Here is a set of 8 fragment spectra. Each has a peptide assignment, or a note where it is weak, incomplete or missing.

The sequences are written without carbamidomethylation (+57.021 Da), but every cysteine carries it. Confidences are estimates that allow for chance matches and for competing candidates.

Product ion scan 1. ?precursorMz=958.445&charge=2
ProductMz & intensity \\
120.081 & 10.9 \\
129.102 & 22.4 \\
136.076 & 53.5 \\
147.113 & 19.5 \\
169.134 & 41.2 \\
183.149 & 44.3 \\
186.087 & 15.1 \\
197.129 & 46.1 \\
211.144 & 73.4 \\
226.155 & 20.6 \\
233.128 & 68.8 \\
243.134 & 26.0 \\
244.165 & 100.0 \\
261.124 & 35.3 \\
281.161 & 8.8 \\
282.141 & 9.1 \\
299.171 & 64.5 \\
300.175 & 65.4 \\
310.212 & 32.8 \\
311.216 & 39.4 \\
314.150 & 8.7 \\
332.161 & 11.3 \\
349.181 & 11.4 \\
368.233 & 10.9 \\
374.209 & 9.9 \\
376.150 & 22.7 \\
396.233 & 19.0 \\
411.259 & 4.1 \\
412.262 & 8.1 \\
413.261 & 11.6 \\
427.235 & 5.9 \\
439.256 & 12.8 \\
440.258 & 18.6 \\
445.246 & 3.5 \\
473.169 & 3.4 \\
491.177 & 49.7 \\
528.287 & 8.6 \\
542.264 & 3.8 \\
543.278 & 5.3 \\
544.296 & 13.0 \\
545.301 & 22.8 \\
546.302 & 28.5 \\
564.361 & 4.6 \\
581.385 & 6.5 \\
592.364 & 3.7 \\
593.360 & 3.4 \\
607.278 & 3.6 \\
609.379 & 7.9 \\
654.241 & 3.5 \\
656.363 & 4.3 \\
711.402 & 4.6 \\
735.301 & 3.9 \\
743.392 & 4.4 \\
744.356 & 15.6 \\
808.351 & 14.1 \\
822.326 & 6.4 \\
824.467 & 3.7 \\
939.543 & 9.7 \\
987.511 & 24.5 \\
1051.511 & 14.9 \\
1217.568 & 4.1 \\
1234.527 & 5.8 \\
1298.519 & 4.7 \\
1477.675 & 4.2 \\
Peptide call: LPYPYDDPFSLM(+15.99)TDPK as its M+1 isotope - tentative, 50%
Measured neutral mass: 1914.875 Da (M+1 peak)
Peaks accounted for: 120.081: immonium F | 129.102: y1-H2O | 136.076: immonium Y | 147.113: y1 | 183.149: a2 | 211.144: b2 | 226.155: y2-H2O | 244.165: y2 | 314.150: int PFS-H2O | 332.161: int PFS | 374.209: b3 | 376.150: int PYD | 445.246: int PFSL | 491.177: int PYDD | 543.278: y5-CH4SO | 607.278: y5 | 656.363: y6-CH4SO | 735.301: int PYDDPF | 743.392: y7-CH4SO | 987.511: y9-CH4SO | 1051.511: y9 | 1217.568: y11-CH4SO

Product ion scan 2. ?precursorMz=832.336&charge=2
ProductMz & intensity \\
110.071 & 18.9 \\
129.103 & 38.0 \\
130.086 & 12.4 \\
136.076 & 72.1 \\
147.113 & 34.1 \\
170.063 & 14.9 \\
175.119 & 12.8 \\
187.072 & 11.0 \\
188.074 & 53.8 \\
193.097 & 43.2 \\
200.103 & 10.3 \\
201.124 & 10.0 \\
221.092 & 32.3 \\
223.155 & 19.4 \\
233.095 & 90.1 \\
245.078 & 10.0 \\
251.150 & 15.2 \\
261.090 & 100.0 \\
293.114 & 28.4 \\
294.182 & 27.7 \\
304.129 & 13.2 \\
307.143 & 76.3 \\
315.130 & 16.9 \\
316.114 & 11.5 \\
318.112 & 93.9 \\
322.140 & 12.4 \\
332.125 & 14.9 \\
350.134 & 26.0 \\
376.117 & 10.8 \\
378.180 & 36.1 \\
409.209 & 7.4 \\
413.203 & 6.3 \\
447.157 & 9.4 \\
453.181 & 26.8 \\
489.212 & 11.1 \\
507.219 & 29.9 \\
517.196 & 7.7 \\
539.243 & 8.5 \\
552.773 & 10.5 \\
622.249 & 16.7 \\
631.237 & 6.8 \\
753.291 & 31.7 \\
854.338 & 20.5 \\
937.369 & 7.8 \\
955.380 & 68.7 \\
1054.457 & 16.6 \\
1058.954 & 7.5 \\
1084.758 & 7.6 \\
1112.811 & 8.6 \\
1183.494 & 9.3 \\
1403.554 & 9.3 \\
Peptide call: MEGYEVTTMDEACK - confident, 99%
Calculated mass: 1662.6575 Da
Measured neutral mass: 1662.657 Da
Peaks accounted for: 129.103: y1-H2O | 130.086: y1-NH3 | 136.076: immonium Y | 147.113: y1 | 187.072: int EG | 193.097: int GY-CO | 201.124: int VT | 221.092: int GY | 233.095: a2 | 245.078: int DE | 261.090: b2 | 293.114: int YE | 307.143: y2 | 316.114: int DEA | 318.112: b3 | 332.125: int EGY-H2O | 350.134: int EGY | 376.117: int MDE | 378.180: y3 | 447.157: int MDEA | 489.212: y4-H2O | 507.219: y4 | 622.249: y5 | 753.291: y6 | 854.338: y7 | 937.369: y8-H2O | 955.380: y8 | 1054.457: y9 | 1183.494: y10

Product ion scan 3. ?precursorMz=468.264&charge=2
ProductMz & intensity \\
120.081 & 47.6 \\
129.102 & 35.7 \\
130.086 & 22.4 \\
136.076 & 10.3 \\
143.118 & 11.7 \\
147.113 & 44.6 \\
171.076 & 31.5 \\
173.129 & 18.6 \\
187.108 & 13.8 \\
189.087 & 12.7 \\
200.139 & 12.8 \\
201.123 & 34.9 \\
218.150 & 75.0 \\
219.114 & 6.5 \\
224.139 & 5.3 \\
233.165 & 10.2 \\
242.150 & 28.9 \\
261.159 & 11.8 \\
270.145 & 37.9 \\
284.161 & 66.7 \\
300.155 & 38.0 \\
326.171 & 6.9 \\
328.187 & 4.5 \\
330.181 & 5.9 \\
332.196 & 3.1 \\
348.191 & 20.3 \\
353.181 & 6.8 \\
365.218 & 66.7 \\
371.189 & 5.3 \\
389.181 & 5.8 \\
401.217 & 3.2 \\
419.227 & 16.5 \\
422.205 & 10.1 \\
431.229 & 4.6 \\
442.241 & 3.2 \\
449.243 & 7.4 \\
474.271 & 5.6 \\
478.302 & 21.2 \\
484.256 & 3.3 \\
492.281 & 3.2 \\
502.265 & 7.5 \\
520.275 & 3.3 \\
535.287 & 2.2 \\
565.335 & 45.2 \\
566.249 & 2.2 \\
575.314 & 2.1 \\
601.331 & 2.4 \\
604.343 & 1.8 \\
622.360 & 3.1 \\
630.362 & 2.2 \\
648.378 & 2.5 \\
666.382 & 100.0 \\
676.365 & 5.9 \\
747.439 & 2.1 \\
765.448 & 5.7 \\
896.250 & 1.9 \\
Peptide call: (+27.99)-AAVTSLFAK - fairly confident, 90%
Calculated mass: 934.5124 Da
Protein match: Hemoglobin fetal subunit beta (P02081)
Protein positions: 8-16
Measured neutral mass: 934.513 Da
Peaks accounted for: 120.081: immonium F | 129.102: y1-H2O | 130.086: y1-NH3 | 147.113: y1 | 171.076: b2 | 189.087: int TS | 200.139: y2-H2O | 201.123: y2-NH3 | 218.150: y2 | 219.114: int FA | 233.165: int LF-CO | 242.150: a3 | 261.159: int LF | 270.145: b3 | 332.196: int LFA | 348.191: y3-NH3 | 353.181: b4-H2O | 365.218: y3 | 371.189: b4 | 419.227: int SLFA | 449.243: int TSLF | 478.302: y4 | 565.335: y5 | 648.378: y6-H2O | 666.382: y6 | 747.439: y7-H2O | 765.448: y7

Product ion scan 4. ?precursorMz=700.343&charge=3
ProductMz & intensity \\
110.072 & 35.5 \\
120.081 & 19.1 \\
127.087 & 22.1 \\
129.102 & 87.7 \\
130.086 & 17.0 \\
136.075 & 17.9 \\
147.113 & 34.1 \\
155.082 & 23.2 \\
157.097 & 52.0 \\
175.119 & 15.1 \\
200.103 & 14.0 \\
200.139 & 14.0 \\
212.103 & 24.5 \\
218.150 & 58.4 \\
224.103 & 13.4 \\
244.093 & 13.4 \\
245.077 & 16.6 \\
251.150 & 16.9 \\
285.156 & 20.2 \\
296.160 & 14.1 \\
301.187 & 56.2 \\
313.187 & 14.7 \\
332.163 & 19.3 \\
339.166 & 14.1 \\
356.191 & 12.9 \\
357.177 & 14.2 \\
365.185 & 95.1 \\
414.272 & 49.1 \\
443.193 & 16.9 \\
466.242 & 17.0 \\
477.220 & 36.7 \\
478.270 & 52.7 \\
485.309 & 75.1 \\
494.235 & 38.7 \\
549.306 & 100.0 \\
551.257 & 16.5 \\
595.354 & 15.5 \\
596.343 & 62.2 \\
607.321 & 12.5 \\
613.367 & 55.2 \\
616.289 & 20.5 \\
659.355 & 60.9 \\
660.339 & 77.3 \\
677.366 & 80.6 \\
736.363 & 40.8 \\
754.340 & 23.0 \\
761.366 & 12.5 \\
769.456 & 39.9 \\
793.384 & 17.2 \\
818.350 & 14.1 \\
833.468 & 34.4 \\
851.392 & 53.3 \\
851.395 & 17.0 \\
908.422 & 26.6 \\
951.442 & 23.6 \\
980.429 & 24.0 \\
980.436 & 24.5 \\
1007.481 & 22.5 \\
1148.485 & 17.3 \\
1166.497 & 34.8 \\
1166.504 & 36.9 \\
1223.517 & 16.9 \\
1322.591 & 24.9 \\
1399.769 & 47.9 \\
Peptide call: VGPSATHLEDEEGVQALM(+15.99)AK as its M+1 isotope - confident, 99%
Calculated mass: 2097.0048 Da
Protein match: Protein disulfide-isomerase A2 (Pdia2, D3Z6P0)
Protein positions: 154-173
Measured neutral mass: 2098.007 Da (M+1 peak)
Peaks accounted for: 110.072: immonium H | 129.102: a2 | 130.086: y1-NH3 | 147.113: y1 | 157.097: b2 | 200.139: y2-H2O | 218.150: y2 | 285.156: int GVQ | 301.187: y3-CH4SO | 313.187: int QAL | 332.163: int ALM(+15.99) | 356.191: int GVQA | 357.177: int PSAT | 365.185: y3 | 414.272: y4-CH4SO | 478.270: y4 | 485.309: y5-CH4SO | 494.235: int PSATH | 549.306: y5 | 607.321: int PSATHL | 613.367: y6-CH4SO | 660.339: y6-NH3 | 677.366: y6 | 769.456: y8-CH4SO | 793.384: y14²⁺ | 1007.481: b10 | 1322.591: b13

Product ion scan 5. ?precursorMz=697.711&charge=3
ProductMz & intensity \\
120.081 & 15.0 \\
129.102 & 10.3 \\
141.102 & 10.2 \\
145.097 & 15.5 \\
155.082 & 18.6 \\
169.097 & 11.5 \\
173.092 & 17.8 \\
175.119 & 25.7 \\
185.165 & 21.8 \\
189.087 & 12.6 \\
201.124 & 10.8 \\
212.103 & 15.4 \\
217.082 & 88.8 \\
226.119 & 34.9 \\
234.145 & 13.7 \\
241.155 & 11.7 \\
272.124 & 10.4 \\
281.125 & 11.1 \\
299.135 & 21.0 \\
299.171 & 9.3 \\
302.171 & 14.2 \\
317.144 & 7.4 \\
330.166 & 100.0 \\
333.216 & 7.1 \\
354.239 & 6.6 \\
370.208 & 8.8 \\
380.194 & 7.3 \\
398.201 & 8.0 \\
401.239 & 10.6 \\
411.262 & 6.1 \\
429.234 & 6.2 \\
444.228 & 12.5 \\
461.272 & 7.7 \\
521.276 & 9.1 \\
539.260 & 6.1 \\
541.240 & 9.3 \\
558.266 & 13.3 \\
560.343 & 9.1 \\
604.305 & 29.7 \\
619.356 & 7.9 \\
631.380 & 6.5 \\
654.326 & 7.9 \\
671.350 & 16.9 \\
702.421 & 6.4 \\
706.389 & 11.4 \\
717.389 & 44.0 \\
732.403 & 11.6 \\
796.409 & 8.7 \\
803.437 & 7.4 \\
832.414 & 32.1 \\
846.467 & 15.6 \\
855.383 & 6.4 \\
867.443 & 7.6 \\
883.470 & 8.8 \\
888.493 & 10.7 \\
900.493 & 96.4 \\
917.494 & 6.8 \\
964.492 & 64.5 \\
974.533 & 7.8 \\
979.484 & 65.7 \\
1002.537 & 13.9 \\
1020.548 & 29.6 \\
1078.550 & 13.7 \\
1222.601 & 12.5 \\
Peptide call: (+27.99)-VLLGAHSLSNPGAGSAAVQVSK - fairly confident, 85%
Calculated mass: 2090.1120 Da
Protein match: Chymotrypsin-like elastase family member 2A (Cela2a, P05208)
Protein positions: 85-106
Measured neutral mass: 2090.111 Da
Peaks accounted for: 129.102: y1-H2O | 226.119: int PGA | 234.145: y2 | 241.155: b2 | 281.125: int SNP-H2O | 299.135: int SNP | 299.171: int AVQ | 333.216: y3 | 354.239: b3 | 370.208: int AAVQ | 401.239: b8-H2O²⁺ | 411.262: b4 | 461.272: y4 | 560.343: y5 | 619.356: b6 | 631.380: y6 | 702.421: y7 | 706.389: b7 | 796.409: y17-H2O²⁺ | 832.414: y18-NH3²⁺ | 846.467: y9 | 888.493: b9-H2O | 900.493: y10-NH3 | 917.494: y10 | 964.492: b21-NH3²⁺ | 974.533: y11 | 1002.537: b10-H2O | 1020.548: b10

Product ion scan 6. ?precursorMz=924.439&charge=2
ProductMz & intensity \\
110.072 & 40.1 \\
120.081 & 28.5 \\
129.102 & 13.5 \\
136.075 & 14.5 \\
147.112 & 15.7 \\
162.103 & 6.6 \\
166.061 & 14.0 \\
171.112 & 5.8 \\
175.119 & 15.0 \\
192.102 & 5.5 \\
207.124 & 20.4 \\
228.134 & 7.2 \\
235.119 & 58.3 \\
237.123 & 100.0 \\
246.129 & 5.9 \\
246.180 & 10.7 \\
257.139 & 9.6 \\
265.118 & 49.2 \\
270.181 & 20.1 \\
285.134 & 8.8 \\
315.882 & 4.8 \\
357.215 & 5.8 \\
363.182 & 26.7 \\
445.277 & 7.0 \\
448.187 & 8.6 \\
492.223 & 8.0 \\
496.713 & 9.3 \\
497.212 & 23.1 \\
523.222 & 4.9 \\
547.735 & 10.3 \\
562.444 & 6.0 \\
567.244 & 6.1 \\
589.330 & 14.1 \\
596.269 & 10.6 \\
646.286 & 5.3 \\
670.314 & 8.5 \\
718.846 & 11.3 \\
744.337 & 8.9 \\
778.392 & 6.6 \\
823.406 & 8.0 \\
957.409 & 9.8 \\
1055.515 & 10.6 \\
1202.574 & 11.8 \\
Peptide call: TYFPHFDVS(+27.99)HGSAQVK - fairly confident, 85%
Calculated mass: 1846.8638 Da
Measured neutral mass: 1846.863 Da
Peaks accounted for: 110.072: immonium H | 120.081: immonium F | 129.102: y1-H2O | 136.075: immonium Y | 147.112: y1 | 207.124: int PH-CO | 228.134: int QV | 235.119: int PH | 237.123: a2 | 246.180: y2 | 257.139: int HF-CO | 265.118: b2 | 285.134: int HF | 357.215: y3-NH3 | 445.277: y4 | 497.212: int PHFD | 589.330: y6 | 646.286: b5 | 670.314: y12²⁺ | 718.846: y13²⁺ | 823.406: y8-H2O | 1055.515: y10 | 1202.574: y11

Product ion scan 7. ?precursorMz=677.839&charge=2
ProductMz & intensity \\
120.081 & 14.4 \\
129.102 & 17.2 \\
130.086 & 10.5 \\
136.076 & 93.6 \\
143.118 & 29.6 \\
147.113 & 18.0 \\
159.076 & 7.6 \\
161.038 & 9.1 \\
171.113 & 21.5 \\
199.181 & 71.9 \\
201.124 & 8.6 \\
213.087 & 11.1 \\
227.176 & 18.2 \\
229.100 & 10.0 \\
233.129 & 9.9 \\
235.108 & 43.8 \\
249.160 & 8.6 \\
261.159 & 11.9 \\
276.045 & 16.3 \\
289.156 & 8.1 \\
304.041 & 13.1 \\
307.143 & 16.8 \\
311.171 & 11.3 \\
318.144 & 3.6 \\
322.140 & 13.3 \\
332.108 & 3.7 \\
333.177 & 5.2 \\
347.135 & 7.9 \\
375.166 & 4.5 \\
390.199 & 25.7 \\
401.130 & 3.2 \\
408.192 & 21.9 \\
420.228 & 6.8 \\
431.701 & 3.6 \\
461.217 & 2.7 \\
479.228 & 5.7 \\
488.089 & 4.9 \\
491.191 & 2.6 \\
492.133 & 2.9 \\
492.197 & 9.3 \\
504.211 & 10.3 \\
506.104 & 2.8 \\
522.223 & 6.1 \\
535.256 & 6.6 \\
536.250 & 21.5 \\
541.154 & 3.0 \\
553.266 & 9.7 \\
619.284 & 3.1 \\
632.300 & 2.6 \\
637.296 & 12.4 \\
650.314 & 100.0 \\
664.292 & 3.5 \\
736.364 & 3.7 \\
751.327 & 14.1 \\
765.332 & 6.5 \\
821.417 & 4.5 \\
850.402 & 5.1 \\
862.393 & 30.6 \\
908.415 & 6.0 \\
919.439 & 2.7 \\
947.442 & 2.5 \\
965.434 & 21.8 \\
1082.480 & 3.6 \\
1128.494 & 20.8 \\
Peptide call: IIYGGS(+27.99)VTGATCK - fairly confident, 90%
Calculated mass: 1353.6599 Da
Protein match: Triosephosphate isomerase (Tpi1, P17751)
Protein positions: 207-219
Measured neutral mass: 1353.663 Da
Peaks accounted for: 129.102: y1-H2O | 130.086: y1-NH3 | 136.076: immonium Y | 147.113: y1 | 199.181: a2 | 227.176: b2 | 307.143: y2 | 408.192: y3 | 461.217: y4-H2O | 479.228: y4 | 536.250: y5 | 619.284: y6-H2O | 637.296: y6 | 736.364: y7 | 908.415: y9 | 965.434: y10 | 1128.494: y11

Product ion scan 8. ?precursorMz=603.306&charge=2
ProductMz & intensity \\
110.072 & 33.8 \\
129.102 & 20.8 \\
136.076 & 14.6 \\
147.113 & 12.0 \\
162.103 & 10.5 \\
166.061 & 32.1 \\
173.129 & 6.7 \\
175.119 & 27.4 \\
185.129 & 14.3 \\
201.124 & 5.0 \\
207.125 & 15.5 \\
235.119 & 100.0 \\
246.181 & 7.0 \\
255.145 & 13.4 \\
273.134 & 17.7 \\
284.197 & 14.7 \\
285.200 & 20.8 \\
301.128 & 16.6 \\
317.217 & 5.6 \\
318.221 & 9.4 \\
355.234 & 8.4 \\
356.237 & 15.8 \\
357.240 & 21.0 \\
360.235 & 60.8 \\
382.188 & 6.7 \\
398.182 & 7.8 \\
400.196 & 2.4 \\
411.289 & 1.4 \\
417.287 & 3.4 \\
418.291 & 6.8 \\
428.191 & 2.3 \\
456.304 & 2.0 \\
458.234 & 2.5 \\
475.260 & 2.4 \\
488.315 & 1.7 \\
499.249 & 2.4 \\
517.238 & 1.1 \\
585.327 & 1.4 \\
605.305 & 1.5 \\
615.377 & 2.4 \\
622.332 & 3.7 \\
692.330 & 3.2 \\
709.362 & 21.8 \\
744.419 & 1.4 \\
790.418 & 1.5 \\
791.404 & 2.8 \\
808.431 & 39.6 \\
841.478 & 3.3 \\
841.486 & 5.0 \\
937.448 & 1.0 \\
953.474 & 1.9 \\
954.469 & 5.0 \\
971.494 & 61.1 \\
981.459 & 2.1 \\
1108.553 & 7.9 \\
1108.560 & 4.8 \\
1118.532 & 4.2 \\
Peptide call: PHYVSFDGKR - confident, 99%
Calculated mass: 1204.5989 Da
Protein match: Mucin-2 (Fcgbp, E9Q9C6)
Protein positions: 454-463
Measured neutral mass: 1204.597 Da
Peaks accounted for: 110.072: immonium H | 136.076: immonium Y | 175.119: y1 | 207.125: a2 | 235.119: b2 | 273.134: int HY-CO | 301.128: int HY | 360.235: y3 | 398.182: b3 | 400.196: int HYV | 458.234: y4-NH3 | 475.260: y4 | 605.305: y5-NH3 | 622.332: y5 | 692.330: y6-NH3 | 709.362: y6 | 790.418: y7-H2O | 791.404: y7-NH3 | 808.431: y7 | 954.469: y8-NH3 | 971.494: y8 | 1108.553: y9

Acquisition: organism=Mus musculus. The study asks whether the gut senses metabolic changes and passes them to other tissues through extracellular vesicles. Small intestine-derived extracellular vesicles from mice fed a low-fat diet (healthy) or a high-fat diet (diet-induced prediabetes) were compared by label-free proteomics, with three mice per diet. Cleavage enzyme: trypsin. What were the spectra measured on? Q Exactive HF.